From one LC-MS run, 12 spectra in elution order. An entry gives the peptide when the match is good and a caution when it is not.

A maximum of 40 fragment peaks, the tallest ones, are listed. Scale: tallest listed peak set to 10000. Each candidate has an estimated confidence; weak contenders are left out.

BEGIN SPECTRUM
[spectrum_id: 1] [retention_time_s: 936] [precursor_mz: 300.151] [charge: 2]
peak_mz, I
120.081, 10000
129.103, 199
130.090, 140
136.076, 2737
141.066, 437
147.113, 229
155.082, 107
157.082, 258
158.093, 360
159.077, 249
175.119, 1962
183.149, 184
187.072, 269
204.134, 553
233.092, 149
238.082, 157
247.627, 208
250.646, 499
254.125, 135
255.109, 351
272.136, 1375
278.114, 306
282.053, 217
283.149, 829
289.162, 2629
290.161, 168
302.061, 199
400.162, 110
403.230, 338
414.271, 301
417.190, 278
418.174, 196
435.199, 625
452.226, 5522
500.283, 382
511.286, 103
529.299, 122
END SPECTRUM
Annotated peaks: no ion series assigned
Top hit: none found

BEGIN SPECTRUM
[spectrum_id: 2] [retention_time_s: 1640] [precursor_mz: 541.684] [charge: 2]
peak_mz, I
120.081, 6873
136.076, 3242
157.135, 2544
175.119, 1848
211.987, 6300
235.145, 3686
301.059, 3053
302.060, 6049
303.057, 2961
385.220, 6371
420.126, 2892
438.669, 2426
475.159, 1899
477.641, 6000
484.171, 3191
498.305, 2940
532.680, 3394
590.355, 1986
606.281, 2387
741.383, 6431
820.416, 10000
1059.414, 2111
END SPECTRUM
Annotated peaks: no ion series assigned
Top hit: unidentified

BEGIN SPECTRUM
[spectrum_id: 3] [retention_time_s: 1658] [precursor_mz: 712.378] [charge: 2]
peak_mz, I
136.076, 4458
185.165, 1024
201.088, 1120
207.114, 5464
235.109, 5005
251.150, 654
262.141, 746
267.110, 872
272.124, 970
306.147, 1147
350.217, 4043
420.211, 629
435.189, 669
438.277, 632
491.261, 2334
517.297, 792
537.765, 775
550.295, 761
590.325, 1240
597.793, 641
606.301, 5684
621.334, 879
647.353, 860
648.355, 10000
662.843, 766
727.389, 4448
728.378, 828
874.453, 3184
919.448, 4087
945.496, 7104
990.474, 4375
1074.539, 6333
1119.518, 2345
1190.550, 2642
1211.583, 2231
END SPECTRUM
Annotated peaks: no ion series assigned
Top hit: unidentified
Several fragments fit a peptide of similar m/z: AYAEAGSEEEQLK, charge 2, m/z 712.83; its peaks: b2 235.109, b3 306.147, b4 435.189, y4 517.297, y9 990.474, y10 1119.518, y11 1190.550

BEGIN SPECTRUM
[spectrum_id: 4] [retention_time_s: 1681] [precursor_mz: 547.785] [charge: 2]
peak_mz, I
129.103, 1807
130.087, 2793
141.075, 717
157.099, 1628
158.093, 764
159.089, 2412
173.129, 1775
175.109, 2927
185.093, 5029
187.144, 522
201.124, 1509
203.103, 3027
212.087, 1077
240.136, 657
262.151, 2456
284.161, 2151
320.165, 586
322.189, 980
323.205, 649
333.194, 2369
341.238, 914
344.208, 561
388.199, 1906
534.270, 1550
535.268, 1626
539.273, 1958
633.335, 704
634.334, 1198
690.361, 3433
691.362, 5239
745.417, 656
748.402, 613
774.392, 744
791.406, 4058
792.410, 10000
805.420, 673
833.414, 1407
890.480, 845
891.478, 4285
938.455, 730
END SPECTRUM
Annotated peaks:
y2 262.151
y8 938.455
b7 833.414
y1-NH3 158.093
a7 805.420
prec-NH3²⁺ 539.273
Top hit: RGLEFTESR (40%)

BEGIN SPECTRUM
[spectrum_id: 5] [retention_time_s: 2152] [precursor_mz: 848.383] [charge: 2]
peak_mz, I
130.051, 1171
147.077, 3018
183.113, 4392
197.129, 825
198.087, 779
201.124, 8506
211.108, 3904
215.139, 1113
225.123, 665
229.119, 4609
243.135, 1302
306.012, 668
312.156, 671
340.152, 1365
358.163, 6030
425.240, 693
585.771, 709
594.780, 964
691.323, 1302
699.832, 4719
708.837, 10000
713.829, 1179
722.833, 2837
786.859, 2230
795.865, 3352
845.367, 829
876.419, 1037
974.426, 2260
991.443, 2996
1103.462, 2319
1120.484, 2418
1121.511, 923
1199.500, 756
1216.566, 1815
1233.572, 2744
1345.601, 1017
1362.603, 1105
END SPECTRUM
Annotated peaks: no ion series assigned
Top hit: no peptide assigned

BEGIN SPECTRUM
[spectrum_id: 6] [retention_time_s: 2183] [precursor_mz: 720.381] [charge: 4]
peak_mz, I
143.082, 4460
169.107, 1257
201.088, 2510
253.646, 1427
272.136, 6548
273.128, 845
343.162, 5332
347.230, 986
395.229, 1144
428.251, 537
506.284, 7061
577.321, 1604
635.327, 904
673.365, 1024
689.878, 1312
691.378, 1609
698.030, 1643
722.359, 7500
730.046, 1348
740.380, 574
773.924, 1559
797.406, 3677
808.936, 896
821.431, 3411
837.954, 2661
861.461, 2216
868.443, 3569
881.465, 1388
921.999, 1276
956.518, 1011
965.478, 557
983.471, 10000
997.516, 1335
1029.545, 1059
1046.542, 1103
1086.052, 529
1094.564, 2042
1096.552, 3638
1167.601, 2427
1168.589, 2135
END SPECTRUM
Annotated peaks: no ion series assigned
Top hit: none found

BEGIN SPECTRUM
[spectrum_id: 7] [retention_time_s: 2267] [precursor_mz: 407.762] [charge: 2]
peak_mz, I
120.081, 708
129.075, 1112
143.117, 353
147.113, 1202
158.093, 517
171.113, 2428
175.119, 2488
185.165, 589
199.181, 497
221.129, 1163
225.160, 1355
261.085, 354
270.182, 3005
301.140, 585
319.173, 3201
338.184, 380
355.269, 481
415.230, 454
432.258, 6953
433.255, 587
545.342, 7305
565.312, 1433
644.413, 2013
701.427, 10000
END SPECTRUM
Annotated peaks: no ion series assigned
Top hit: none found

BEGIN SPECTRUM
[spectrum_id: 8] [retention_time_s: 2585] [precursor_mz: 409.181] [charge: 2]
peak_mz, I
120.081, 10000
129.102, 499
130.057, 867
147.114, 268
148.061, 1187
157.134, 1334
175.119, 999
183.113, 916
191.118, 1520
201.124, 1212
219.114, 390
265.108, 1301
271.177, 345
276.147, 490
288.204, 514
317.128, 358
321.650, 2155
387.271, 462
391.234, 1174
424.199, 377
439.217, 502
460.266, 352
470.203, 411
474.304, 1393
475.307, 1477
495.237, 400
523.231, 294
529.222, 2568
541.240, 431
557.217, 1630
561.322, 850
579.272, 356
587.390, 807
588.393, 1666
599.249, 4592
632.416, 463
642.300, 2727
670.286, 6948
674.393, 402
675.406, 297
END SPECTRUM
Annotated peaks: no ion series assigned
Top hit: unknown

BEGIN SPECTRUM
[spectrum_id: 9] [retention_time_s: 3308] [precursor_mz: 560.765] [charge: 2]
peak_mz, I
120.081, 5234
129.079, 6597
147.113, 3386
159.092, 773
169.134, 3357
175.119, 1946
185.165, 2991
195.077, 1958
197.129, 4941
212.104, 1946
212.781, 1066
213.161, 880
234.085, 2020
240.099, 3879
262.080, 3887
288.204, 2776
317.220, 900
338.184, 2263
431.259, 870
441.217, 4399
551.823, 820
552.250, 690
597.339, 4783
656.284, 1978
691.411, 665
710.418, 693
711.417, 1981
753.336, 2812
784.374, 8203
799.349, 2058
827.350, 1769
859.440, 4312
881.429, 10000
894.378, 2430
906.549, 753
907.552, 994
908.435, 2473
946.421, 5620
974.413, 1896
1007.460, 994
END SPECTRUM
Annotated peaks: no ion series assigned
Top hit: unknown

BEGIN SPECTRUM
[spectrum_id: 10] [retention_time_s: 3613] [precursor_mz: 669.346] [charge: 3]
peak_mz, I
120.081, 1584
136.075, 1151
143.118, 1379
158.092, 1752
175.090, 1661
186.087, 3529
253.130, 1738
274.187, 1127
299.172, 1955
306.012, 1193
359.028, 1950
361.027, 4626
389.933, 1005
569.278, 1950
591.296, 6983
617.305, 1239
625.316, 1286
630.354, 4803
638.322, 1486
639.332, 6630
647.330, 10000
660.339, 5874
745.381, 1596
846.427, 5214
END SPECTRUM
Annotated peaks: no ion series assigned
Top hit: no peptide assigned

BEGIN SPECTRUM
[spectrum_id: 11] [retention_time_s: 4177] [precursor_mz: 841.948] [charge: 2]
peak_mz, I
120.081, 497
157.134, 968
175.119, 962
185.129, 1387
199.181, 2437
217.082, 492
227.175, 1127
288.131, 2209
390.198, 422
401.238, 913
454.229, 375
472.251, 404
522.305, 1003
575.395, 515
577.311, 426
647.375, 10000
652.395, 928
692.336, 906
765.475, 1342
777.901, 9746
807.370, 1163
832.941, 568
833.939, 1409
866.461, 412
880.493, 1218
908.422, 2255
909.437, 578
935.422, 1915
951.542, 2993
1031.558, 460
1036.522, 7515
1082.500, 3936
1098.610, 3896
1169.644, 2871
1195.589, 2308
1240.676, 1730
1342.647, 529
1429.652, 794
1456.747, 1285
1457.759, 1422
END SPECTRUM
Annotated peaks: no ion series assigned
Top hit: no peptide assigned
Several fragments fit a peptide of similar m/z: ALASFLFQDDTAMVR, charge 2, m/z 842.92; its peaks: y1 175.119, b2 185.129, y5 577.311, y6 692.336, y7 807.370, y8 935.422, y9 1082.500, y11 1342.647

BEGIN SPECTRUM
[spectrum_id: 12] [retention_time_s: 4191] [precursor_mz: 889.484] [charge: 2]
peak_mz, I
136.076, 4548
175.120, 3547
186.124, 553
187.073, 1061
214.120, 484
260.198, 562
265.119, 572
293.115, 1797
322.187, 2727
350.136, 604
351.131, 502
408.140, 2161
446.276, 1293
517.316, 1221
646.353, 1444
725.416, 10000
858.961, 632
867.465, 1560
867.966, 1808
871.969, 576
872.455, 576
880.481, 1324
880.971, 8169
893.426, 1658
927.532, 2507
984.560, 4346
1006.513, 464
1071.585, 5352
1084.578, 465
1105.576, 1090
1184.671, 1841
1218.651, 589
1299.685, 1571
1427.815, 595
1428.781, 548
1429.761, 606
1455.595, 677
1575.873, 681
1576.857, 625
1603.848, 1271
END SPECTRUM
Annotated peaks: no ion series assigned
Top hit: no confident match
Several fragments fit a peptide of similar m/z: GEYEDLSGPAIEAWLK, charge 2, m/z 889.44; its peaks: b2 187.073, y2 260.198, b3 350.136, y3 446.276, y4 517.316, y5 646.353, y8 927.532, y10 1071.585, y11 1184.671

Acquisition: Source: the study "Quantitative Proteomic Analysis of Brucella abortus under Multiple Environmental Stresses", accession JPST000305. The sample under study is from Brucella abortus. Recorded for this sample: strain: 104-M; material: cells. Enzymatic digestion was performed using trypsin. Data were collected on Q Exactive.